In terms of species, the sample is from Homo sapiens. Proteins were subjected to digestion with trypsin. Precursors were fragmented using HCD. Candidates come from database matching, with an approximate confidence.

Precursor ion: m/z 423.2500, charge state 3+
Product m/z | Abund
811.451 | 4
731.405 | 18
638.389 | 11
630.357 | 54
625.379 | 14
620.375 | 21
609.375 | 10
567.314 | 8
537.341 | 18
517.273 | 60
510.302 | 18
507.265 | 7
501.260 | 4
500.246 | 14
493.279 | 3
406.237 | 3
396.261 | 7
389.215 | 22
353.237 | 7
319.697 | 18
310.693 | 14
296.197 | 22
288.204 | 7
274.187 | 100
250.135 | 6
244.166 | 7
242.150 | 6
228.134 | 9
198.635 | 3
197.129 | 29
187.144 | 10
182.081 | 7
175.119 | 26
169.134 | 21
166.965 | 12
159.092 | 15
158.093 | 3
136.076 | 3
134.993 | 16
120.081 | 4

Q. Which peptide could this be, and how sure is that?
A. PVVQITLQDVR
How sure: 99%

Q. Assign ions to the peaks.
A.
y1	175.119
y2	274.187
y3	389.215
y4	517.273
y5	630.357
y6	731.405
b2	197.129
b3	296.197
b5	537.341
b6	638.389
y1-NH3	158.093
y4-NH3	500.246
y4-H2O++	250.135
b6-H2O	620.375
a2	169.134
internal VQ	228.134
internal QI	242.150

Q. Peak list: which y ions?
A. y1, y2, y3, y4, y5 and y6.

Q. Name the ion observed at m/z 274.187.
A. The m/z 274.187 peak is y2, meaning the last 2 residues (VR), charge 1+.